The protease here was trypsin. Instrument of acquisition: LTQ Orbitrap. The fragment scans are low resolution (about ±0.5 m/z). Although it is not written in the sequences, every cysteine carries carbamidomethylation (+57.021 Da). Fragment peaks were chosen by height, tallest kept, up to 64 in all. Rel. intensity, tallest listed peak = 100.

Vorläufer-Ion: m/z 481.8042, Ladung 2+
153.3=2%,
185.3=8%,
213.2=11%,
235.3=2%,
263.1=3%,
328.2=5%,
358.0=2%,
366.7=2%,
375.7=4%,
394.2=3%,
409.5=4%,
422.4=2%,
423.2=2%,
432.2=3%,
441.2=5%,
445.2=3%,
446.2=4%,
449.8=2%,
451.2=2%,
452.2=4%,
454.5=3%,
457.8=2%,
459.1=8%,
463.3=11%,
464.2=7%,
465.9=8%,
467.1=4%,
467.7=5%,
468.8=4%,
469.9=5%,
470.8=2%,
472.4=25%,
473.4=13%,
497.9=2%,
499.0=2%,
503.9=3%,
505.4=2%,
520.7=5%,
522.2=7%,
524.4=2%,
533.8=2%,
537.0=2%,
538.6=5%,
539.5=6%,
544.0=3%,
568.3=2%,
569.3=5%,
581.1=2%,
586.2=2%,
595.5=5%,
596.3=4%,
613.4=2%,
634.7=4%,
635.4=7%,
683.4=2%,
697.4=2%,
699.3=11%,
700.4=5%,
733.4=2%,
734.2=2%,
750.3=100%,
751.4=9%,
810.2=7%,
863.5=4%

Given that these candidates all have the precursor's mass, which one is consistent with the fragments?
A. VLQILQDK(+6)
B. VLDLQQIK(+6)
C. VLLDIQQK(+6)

Candidate B, VLDLQQIK(+6).

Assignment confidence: very strong
What each peak is: 185.3 a2 | 213.2 b2 | 328.2 b3 | 394.2 y3 | 441.2 b4 | 522.2 y4 | 569.3 b5 | 635.4 y5 | 697.4 b6 | 733.4 y6-17 | 750.3 y6 | 751.4 y6 13C | 863.5 y7